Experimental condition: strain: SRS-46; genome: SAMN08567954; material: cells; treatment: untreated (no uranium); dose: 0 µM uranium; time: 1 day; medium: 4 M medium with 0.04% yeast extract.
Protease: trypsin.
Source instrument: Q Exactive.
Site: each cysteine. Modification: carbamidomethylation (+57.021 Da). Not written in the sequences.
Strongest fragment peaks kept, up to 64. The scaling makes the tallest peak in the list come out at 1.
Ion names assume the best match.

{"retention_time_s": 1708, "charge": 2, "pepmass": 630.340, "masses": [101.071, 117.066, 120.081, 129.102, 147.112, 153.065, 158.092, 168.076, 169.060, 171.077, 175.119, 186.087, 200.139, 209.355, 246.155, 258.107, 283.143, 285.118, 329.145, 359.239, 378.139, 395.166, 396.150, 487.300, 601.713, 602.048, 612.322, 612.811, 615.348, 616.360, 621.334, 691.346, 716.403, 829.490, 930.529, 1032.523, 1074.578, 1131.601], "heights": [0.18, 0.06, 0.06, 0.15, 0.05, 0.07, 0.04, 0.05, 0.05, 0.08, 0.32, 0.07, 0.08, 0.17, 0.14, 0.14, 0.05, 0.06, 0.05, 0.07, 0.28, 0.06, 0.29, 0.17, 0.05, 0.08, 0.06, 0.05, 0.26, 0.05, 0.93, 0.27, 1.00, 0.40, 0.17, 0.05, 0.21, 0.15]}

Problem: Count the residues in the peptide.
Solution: Residues: 12.

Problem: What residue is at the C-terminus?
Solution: R, that is, arginine.

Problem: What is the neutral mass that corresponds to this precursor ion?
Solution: (m/z − 1.00728) × 2 = 1258.665 Da.

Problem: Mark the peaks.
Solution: 716.40 y6+ | 621.33 precursor-H2O++ | 829.49 y7+ | 175.12 y1+ | 615.35 y5+ | 1074.58 y10+ | 101.07 a1+ | 930.53 y8+ | 487.30 y4+ | 1131.60 y11+ | 246.16 y2+ | 186.09 b2+ | 359.24 y3+ | 168.08 b2-H2O+ | 169.06 b2-NH3+ | 158.09 a2+

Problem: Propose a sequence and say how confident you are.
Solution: QGGSTITQQLAR
Certainty: 0.99

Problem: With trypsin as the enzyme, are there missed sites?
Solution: No missed cleavages.

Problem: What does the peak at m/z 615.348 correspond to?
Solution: Ion: y5+. m/z: 615.348. Corresponds to the last 5 residues (QQLAR), charge 1+.